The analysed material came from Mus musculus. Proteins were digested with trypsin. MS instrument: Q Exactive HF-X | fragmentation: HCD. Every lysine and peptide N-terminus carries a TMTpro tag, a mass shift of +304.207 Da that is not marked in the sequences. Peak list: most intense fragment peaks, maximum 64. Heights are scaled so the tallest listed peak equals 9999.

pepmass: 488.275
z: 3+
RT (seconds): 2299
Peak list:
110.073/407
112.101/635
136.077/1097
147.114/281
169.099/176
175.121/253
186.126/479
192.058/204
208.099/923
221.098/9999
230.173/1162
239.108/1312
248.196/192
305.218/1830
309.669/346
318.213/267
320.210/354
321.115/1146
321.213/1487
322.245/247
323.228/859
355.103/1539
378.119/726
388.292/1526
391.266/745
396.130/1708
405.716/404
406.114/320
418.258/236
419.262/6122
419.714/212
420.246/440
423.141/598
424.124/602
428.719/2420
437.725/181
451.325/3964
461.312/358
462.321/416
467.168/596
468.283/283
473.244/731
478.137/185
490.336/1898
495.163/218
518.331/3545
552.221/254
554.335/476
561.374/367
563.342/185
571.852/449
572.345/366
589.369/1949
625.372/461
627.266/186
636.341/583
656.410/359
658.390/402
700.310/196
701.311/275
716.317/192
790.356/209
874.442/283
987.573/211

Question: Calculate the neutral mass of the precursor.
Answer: Subtract 1.00728 from the m/z and multiply the result by 3: 1461.803 Da.

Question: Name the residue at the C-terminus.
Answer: Lysine (K)

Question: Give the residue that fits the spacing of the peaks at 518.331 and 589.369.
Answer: Gap of 71.038 observed, consistent with residue mass 71.037 for alanine (A).

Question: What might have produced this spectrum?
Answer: NVAM(+15.99)EM(+15.99)K
Posterior probability: 0.90
Alternatives: none found

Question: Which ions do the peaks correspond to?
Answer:
305.218  tag ion
391.266  a1
406.114  internal M(+15.99)EM(+15.99)-H2O
419.262  b1
424.124  internal M(+15.99)EM(+15.99)
428.719  y4-H2O++
437.725  y4++
451.325  y1
473.244  y5++
490.336  a2
495.163  internal AM(+15.99)EM(+15.99)
518.331  b2
561.374  a3
572.345  b3-NH3
589.369  b3
874.442  y4

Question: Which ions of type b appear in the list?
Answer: b1, b2 and b3.

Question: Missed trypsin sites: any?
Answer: No site was missed.

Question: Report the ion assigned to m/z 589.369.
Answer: The identity of the m/z 589.369 peak is b3: the first 3 residues (NVA), charge 1+.